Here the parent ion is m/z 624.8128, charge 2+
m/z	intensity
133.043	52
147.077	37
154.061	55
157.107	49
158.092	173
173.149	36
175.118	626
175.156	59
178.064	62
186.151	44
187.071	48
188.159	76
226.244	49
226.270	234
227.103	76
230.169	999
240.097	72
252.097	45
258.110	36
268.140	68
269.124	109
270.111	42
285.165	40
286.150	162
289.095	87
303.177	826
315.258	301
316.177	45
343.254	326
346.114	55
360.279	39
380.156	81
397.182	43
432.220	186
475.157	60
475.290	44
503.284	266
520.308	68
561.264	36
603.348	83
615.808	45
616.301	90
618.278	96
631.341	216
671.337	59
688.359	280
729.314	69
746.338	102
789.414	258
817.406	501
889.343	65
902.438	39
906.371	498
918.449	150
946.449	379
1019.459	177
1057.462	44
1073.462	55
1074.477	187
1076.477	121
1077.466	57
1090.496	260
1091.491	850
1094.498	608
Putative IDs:
* (tmt)-IC(cam)QGEEQR 99%
Calculated monoisotopic mass: 1247.6131 Da
Bonds covered: 7 of 7
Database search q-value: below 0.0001
From protein: MHC class I polypeptide-related sequence A (MICA, Q29983)
Species: Homo sapiens
Order not shown by the fragments: none
Ion assignments: 133.043 (imm. C(cam)), 157.107 (y1-18), 158.092 (y1-17), 175.118 (y1), 187.071 (GE internal), 230.169 (tag ion), 240.097 (EQ-18 internal), 258.110 (EQ internal), 285.165 (y2-18), 286.150 (y2-17), 289.095 (C(cam)Q internal), 303.177 (y2), 315.258 (a1), 343.254 (b1), 432.220 (y3), 475.157 (C(cam)QGE internal), 475.290 (a2), 503.284 (b2), 561.264 (y4), 603.348 (a3), 615.808 (precursor-18(2+)), 616.301 (precursor-17(2+)), 618.278 (y5), 631.341 (b3), 671.337 (b4-17), 688.359 (b4), 729.314 (y6-17), 746.338 (y6), 789.414 (a5), 817.406 (b5), 889.343 (y7-17), 906.371 (y7), 918.449 (a6), 946.449 (b6)

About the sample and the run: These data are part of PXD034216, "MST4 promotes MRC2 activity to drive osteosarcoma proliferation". The sample was prepared from Homo sapiens. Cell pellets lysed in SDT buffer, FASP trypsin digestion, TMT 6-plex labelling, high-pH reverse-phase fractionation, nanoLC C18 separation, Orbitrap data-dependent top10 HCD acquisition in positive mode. Experimental condition: strain: SaOS-2; material: osteosarcoma cells; tmt mix: MST4 overexpression and empty vector control, three replicates each. Protein cleavage by trypsin. Note that the data were acquired on Orbitrap Fusion with HCD fragmentation.